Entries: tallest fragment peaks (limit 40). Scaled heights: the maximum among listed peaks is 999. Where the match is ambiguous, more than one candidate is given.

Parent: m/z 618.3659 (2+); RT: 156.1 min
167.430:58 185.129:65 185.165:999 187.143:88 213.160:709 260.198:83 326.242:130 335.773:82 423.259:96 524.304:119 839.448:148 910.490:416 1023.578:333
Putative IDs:
#1 IVIASVETYLK | 99%
PTMs: none
Theoretical neutral mass: 1234.7173 Da
Error: -0.0 ppm
Matched intensity: 93%
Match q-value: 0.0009
Neutral mass: 1234.717 Da
What each peak is: 185.129 -> internal IA; 185.165 -> a2; 213.160 -> b2; 260.198 -> y2; 326.242 -> b3; 423.259 -> y3; 524.304 -> y4; 839.448 -> y7; 910.490 -> y8; 1023.578 -> y9

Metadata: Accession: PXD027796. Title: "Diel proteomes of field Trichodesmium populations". The sample: organism: Trichodesmium; material: colonies of mixed morphology; setting: open ocean surface, subtropical Atlantic; extract: SDS protein extract, tryptic digest. Proteolysis was carried out with trypsin. Spectrometer: Q Exactive HF.